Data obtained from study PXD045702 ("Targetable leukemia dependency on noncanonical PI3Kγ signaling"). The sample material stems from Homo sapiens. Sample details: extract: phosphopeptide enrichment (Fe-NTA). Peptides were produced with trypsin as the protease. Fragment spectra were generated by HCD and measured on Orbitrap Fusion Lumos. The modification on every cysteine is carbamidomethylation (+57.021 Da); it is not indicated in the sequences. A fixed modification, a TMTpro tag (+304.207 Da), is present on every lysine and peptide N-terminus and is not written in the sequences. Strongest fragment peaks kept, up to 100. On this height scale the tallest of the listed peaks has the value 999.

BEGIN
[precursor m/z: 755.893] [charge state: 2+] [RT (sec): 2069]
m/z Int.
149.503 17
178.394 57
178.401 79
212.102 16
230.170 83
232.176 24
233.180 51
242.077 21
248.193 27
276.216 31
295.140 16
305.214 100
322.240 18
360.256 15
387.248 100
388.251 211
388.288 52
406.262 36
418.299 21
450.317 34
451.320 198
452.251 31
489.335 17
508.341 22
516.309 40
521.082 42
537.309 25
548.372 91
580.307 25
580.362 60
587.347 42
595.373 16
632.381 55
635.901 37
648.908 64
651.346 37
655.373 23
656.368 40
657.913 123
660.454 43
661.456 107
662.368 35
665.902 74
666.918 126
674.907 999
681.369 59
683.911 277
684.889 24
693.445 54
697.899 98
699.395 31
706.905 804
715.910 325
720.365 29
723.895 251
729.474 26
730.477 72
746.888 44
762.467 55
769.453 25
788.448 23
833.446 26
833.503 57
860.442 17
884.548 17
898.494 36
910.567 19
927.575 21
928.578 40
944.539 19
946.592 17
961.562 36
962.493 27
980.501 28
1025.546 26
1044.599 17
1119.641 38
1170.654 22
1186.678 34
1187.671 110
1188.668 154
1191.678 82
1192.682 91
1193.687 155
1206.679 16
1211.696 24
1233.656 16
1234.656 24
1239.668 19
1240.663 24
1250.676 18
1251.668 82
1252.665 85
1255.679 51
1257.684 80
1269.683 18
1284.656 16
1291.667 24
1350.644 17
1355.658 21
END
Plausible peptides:
- M(+15.99)QAS(+79.97)IEK 99%
Elemental formula: C49[13C]14H110N11[15N]4O22PS; Calculated monoisotopic mass: 1509.7759 Da; Bonds covered: 6 of 6; Source protein: Nucleophosmin (NPM1, P06748); Residues: 251-257; Measured neutral mass: 1509.771 Da; Stretches of unproven order: none
Peak identities: [(305.214, "intact tag"), (451.320, "y1+"), (452.251, "b1+"), (516.309, "b2-CH4SO+"), (580.307, "b2+"), (580.362, "y2+"), (587.347, "b3-CH4SO+"), (651.346, "b3+"), (693.445, "y3+"), (706.905, "precursor-H3PO4++"), (720.365, "b4-H3PO4+"), (723.895, "precursor-CH4SO++"), (746.888, "precursor-H2O++"), (762.467, "y4-H3PO4+"), (833.446, "b5-H3PO4+"), (833.503, "y5-H3PO4+"), (860.442, "y4+"), (961.562, "y6-H3PO4+"), (962.493, "b6-H3PO4+")]